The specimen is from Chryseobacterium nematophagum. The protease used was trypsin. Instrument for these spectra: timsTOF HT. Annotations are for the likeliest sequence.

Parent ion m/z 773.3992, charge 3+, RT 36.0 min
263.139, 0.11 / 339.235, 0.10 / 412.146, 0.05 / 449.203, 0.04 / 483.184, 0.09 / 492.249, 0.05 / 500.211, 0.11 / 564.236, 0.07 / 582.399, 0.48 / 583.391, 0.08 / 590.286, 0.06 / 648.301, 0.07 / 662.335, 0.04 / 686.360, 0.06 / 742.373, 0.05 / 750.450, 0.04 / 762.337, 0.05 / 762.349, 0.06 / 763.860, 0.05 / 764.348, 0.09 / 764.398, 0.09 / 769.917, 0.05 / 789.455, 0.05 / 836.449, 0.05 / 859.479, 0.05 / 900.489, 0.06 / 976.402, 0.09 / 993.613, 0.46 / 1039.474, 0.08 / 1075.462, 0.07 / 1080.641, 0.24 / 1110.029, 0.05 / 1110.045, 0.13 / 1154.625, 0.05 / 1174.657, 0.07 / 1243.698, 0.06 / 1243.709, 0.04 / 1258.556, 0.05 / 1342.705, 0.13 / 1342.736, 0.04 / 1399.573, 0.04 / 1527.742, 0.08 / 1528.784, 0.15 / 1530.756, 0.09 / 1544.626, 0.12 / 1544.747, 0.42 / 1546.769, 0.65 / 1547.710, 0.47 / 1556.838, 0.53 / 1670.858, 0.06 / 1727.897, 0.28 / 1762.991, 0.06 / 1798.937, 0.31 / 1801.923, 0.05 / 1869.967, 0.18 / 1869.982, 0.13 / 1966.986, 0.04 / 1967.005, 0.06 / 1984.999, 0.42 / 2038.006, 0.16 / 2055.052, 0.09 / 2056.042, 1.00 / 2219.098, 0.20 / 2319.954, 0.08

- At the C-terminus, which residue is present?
  That is lysine (K).

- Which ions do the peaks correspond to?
  582.399 [y5]; 993.613 [y9]; 1080.641 [y10 +S]; 1243.709 [y11 +Y]; 1556.838 [y14 +PSE]; 1670.858 [y15 +N]; 1727.897 [y16 +G]; 1798.937 [y17 +A]; 1869.967 [y18 +A]; 1984.999 [y19 +N[+0.9840]]; 662.335 [y19³⁺]; 2056.042 [y20 +A]; 2219.098 [y21 +Y]; 1110.045 [y21²⁺]; 263.139 [b2 +VY]; 449.203 [b4 +AN[+0.9840]]; 648.301 [b7 +AAG]; 762.337 [b8 +N]; 1075.462 [b11 +PSE]; 769.917 [y14-H2O²⁺]; 1966.986 [y19-H2O]; 2038.006 [y20-H2O]

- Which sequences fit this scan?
  VYAN[+0.9840]AAGNPSEYSPSNIPLKPK
Match confidence: highly likely